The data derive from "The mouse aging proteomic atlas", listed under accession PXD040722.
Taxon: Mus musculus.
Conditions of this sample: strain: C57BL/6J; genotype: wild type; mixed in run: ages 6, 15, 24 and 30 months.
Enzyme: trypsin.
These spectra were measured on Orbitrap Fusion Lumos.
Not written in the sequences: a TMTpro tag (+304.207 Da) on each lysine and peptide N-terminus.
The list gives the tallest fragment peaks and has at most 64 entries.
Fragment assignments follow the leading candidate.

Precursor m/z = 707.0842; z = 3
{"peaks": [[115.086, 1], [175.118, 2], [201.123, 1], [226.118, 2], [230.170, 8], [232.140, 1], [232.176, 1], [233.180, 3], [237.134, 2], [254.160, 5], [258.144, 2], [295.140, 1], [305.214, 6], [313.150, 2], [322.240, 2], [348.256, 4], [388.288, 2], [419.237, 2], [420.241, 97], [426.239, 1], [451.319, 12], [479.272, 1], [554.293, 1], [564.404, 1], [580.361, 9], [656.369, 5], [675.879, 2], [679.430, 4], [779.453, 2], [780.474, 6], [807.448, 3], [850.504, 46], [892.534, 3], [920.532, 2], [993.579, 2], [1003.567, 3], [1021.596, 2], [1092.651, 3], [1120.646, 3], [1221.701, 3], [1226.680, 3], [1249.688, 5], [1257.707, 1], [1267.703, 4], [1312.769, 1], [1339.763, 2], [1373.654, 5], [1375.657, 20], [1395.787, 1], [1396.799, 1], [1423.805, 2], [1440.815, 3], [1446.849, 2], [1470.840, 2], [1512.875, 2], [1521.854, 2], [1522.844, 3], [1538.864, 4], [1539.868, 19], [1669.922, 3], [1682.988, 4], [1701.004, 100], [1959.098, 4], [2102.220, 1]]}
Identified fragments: 451.319 [y1 +K] | 580.361 [y2 +E] | 679.430 [y3 +V] | 780.474 [y4 +T] | 1446.849 [y10] | 850.504 [y12(2+) +PR] | 420.241 [b1 +D] | 1226.680 [b8] | 1339.763 [b9 +L] | 1440.815 [b10 +T] | 1539.868 [b11 +V] | 1682.988 [y12-17] | 656.369 [b3-17] | 1522.844 [b11-17] | 201.123 [int. SL] | 226.118 [int. PQ] | 254.160 [int. PR] | 295.140 [int. PQS-18] | 313.150 [int. PQS] | 479.272 [int. PRPQ] | 554.293 [int. PQSLQ] | 305.214 [cleaved tag]
Best hit: DPRPQSLQLTVEK
How sure: 0.99
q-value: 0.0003
Protein match: C2 domain-containing protein 2 (C2cd2, E9Q3C1)
Order not fixed by the main ion series: P2-R3, P4-Q8